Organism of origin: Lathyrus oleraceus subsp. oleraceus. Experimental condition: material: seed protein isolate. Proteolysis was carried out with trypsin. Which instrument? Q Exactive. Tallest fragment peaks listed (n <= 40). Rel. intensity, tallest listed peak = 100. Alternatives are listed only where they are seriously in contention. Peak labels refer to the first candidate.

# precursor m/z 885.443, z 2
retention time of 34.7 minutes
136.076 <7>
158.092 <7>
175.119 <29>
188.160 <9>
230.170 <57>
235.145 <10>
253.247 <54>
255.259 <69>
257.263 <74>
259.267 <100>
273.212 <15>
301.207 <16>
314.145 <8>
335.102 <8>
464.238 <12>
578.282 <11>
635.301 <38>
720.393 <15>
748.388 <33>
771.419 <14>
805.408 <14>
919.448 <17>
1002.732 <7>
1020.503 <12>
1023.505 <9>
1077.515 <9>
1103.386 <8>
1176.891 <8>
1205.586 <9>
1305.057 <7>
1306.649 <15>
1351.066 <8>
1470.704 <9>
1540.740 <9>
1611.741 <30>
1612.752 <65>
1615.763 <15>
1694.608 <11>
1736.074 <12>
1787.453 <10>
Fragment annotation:
imm Y 136.076
y1-NH3 158.092
y1 175.119
tag ion 230.170
a1 273.212
b1 301.207
int. GQQ 314.145
int. M[Dioxidation]GGG 335.102
b2 464.238
b4 578.282
b5 635.301
a6 720.393
b6 748.388
b7 805.408
b8 919.448
b9 1020.503
b10 1077.515
b11 1205.586
y13 1306.649
Leading candidate: [TMT6plex]-AM[Dioxidation]GGGIGNTGQQYVR - fairly high
Chemical formula: C70[13C]4H121N22[15N]O25S
Explained intensity: 38%
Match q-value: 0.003
Protein: Dehydrin (KIW84_011009, A0A9D4YMF5)
Location: 243-257
Organism: Pisum sativum
Observed mass: 1768.871 Da
Stretches of unproven order: Q12-V14